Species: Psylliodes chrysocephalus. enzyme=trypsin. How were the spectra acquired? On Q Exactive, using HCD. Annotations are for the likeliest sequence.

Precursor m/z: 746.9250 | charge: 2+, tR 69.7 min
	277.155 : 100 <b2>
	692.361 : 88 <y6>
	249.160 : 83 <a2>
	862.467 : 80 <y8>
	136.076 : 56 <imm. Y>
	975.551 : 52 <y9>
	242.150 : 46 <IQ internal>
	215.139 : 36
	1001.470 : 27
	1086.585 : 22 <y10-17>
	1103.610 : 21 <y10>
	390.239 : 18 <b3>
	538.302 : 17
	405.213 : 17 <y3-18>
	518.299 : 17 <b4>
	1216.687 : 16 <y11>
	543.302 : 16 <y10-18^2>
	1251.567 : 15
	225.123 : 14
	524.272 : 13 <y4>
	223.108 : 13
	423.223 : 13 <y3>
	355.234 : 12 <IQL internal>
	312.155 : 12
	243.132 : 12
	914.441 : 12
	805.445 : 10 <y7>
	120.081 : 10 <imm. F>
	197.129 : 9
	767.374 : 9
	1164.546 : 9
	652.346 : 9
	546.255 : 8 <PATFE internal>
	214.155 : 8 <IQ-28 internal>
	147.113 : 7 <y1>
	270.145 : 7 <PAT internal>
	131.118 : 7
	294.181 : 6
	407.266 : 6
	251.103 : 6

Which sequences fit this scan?
LYIQLGLPATFEK (confidence 0.98)

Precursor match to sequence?
The calculated m/z equals 746.9241; accordingly, the error equals +1.2 ppm.